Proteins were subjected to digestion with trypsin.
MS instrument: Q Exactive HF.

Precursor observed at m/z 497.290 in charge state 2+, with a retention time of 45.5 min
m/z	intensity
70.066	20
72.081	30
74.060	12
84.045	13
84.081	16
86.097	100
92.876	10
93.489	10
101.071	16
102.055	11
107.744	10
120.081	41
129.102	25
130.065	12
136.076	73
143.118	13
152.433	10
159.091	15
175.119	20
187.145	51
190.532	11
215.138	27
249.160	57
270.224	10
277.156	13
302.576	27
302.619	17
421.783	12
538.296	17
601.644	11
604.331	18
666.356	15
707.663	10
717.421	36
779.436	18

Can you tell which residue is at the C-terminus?
Arginine (R).

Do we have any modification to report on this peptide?
No, nothing to report.

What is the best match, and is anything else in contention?
TLLQYSIR
Chance of being right: 90%
Could also be: none close

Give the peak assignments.
- y(1), 175.119
- y(4), 538.296
- y(5), 666.356
- y(6), 779.436
- b(2), 215.138
- a(1), 74.060
- a(2), 187.145
- immonium Q-NH3, 84.045
- immonium L/I, 86.097
- immonium Q, 101.071
- immonium Y, 136.076

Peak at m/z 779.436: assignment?
Assignment for m/z 779.436: y(6), i.e. the last 6 residues (LQYSIR), charge 1+.

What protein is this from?
Chromo domain-containing protein (ASPBRDRAFT_32237, A0A1L9UCG3), residues 724 to 731.

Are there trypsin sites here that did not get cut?
No.